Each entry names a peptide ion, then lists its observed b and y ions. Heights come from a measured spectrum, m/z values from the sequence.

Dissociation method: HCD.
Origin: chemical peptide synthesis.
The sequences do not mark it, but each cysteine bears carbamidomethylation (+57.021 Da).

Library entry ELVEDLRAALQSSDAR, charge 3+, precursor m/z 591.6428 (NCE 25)
  [243.13,230] [b2]
  [246.16,150] [y2]
  [332.16,60] [y6^2]
  [342.20,40] [b3]
  [361.18,30] [y3]
  [388.70,60] [y7^2]
  [448.22,90] [y4]
  [499.27,40] [b9^2]
  [535.25,420] [y5]
  [537.79,90] [y10^2]
  [594.33,270] [y11^2]
  [651.84,420] [y12^2]
  [663.31,300] [y6]
  [716.36,969] [y13^2]
  [765.90,999] [y14^2]
  [776.39,120] [y7]
  [822.44,30] [y15^2]
  [997.53,50] [b9]
  [1110.62,20] [b10]

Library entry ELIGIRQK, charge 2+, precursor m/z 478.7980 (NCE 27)
  [147.11,70] [y1]
  [243.13,450] [b2]
  [275.17,20] [y2]
  [301.19,100] [y5^2]
  [356.22,40] [b3]
  [357.73,500] [y6^2]
  [413.24,30] [b4]
  [414.28,130] [y7^2]
  [431.27,180] [y3]
  [544.36,90] [y4]
  [601.38,999] [y5]
  [682.42,20] [b6]
  [714.46,649] [y6]
  [810.48,50] [b7]
  [827.55,10] [y7]

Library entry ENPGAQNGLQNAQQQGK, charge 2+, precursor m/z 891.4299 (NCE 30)
  [204.13,90] [y2]
  [244.09,40] [b2]
  [332.19,50] [y3]
  [398.17,10] [b4]
  [460.25,50] [y4]
  [469.20,20] [b5]
  [588.31,40] [y5]
  [597.26,20] [b6]
  [659.35,50] [y6]
  [769.89,999] [y15^2]
  [773.39,90] [y7]
  [826.91,10] [y16^2]
  [901.45,80] [y8]
  [1014.53,20] [y9]
  [1071.55,70] [y10]
  [1185.60,100] [y11]
  [1313.66,70] [y12]
  [1384.69,20] [y13]
  [1441.71,10] [y14]

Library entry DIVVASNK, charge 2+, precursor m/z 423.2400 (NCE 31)
  [147.11,90] [y1]
  [229.12,789] [b2]
  [261.16,290] [y2]
  [328.19,150] [b3]
  [348.19,420] [y3]
  [419.22,789] [y4]
  [518.29,759] [y5]
  [617.36,999] [y6]

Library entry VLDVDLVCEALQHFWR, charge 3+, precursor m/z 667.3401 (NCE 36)
  [175.12,230] [y1]
  [213.16,420] [b2]
  [328.19,549] [b3]
  [361.20,190] [y2]
  [479.26,30] [y7^2]
  [508.27,310] [y3]
  [542.28,110] [b5]
  [623.79,170] [y9^2]
  [645.33,519] [y4]
  [673.33,110] [y10^2]
  [729.87,40] [y11^2]
  [773.38,330] [y5]
  [787.38,100] [y12^2]
  [886.47,310] [y6]
  [957.51,470] [y7]
  [1086.55,350] [y8]
  [1246.58,999] [y9]
  [1345.65,250] [y10]